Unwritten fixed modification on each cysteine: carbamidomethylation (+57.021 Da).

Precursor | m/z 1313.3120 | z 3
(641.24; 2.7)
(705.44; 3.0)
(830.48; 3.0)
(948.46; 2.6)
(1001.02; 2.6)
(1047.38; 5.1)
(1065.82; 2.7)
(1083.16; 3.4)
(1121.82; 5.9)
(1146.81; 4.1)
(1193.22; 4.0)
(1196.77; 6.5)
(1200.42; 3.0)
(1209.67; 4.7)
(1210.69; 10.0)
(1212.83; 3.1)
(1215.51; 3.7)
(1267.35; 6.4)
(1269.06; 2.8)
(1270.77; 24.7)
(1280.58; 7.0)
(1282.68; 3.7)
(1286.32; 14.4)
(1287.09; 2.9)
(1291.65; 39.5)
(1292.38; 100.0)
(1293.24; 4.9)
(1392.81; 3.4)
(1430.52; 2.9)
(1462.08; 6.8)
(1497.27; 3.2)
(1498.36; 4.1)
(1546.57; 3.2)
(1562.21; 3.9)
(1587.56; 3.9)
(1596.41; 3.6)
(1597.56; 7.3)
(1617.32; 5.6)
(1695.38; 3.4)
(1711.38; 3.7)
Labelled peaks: y9 at 1047.38, y10 at 1210.69, y11²⁺ at 641.24, y14 at 1596.41, y19²⁺ at 1083.16, b12 at 1267.35, b13 at 1430.52, b20²⁺ at 1121.82, b29²⁺ at 1617.32
Match: VLM(ox)SAIANAEHNYDLDIENLVVSEAYVNEGPTM(ox)KR - 90%
Molecular formula: C169H269N45O59S2
Intensity explained: 14%
Bond coverage: 9 of 34
Protein match: Large ribosomal subunit protein uL22 (rplV, A0A2T5IP96)
Species: Trichococcus patagoniensis
Order taken from the database: V1-N12, D14-D16, I17-L20, V22-E24, V27-E29, G30-R35

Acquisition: Sample from Trichococcus patagoniensis. Digested with trypsin. Tandem mass spectra were obtained on LTQ Orbitrap by means of CID fragmentation. Low-resolution MS/MS; allow 0.5 m/z on fragment masses.